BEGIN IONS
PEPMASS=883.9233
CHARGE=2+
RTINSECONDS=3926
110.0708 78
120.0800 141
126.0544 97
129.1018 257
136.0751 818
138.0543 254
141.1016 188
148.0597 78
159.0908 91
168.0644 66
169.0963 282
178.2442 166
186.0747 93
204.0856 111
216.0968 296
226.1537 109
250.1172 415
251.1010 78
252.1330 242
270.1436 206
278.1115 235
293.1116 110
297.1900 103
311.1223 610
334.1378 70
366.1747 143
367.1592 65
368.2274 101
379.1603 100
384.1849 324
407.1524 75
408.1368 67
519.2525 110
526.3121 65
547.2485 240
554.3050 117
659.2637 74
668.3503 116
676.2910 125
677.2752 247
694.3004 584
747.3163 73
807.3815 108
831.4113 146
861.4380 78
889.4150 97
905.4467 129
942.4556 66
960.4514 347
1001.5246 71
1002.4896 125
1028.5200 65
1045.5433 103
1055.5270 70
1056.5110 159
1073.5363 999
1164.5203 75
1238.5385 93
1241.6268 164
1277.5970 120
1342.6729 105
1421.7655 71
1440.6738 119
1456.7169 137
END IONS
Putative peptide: APKAWNYELPATNYE
P(correct): 99%
Mods: none
Calculated mass: 1765.8312 Da
Precursor error: +0.5 ppm
Bonds covered: 12 of 14
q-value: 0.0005
Order taken from the database: A1-P2, P10-A11
Ion assignments: immonium Y (136.0751) | a2 (141.1016) | y1 (148.0597) | immonium W (159.0908) | b2 (169.0963) | internal TN (216.0968) | internal PK (226.1537) | internal NY-CO (250.1172) | internal PAT-H2O (252.1330) | internal PAT (270.1436) | internal NY (278.1115) | y2-H2O (293.1116) | b3 (297.1900) | y2 (311.1223) | b4 (368.2274) | internal TNY (379.1603) | internal PATN (384.1849) | y3-H2O (407.1524) | y3-NH3 (408.1368) | a5 (526.3121) | internal PATNY (547.2485) | b5 (554.3050) | b6 (668.3503) | y6-H2O (676.2910) | y6-NH3 (677.2752) | y6 (694.3004) | y7 (807.3815) | b7 (831.4113) | b8 (960.4514) | a9 (1045.5433) | b9-H2O (1055.5270) | b9-NH3 (1056.5110) | b9 (1073.5363) | b11 (1241.6268) | b12 (1342.6729) | b13 (1456.7169)

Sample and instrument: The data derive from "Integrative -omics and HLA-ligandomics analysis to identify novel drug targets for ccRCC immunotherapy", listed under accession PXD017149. The origin of the sample is Homo sapiens. Conditions of this sample: material: tumor tissue; clinical group: clear cell renal cell carcinoma; extract: HLA class II peptides (Tü39 and L243 immunoprecipitation). Digestion enzyme: none used. Acquisition details: instrument LTQ Orbitrap, fragmentation HCD.